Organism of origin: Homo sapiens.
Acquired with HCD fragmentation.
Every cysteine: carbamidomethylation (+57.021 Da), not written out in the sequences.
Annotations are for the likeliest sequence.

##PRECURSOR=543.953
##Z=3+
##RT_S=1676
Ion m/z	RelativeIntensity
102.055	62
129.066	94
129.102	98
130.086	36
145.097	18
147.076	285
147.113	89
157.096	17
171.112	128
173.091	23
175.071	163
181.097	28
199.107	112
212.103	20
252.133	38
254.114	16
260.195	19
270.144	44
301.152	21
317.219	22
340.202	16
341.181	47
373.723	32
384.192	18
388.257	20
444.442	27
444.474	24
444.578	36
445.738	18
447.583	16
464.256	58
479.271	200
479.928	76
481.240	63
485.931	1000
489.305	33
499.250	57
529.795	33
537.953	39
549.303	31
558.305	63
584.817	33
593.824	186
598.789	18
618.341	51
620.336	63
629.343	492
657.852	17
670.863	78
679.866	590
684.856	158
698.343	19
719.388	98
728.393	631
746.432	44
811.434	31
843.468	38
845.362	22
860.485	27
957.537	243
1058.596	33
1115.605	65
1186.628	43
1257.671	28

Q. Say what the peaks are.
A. y1 +K 147.113, y2 +L 260.195, y3 +G 317.219, y4 +A 388.257, y5 +T 489.305, y6 +E 618.341, y7 +K 746.432, y7++ 373.723, y8 +N 860.485, y9 +P 957.537, y9++ 479.271, y10++ +T 529.795, y11 +G 1115.605, y11++ 558.305, y12++ +A 593.824, y13 +A 1257.671, y13++ 629.343, y14++ +T 679.866, y15++ +P 728.393, y15+++ 485.931, b2 +SS 175.071, y1-H2O 129.102, y1-NH3 130.086, y11-H2O++ 549.303, y12-H2O++ 584.817, y13-H2O++ 620.336, y14-H2O++ 670.863, y15-H2O++ 719.388, b3-H2O 254.114, a2 147.076, precursor-H2O+++ 537.953, internal AG 129.066, internal TA-CO 145.097, internal GL 171.112, internal TA 173.091, internal PT-H2O 181.097, internal PT 199.107, internal PN 212.103, internal PTA-H2O 252.133, internal PTA 270.144, internal TAAG 301.152, internal PTAA 341.181, internal PTAAGT 499.250, E immonium 102.055

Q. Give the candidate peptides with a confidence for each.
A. SSPTAAGTPNKETAGLK
Confidence in the match: confident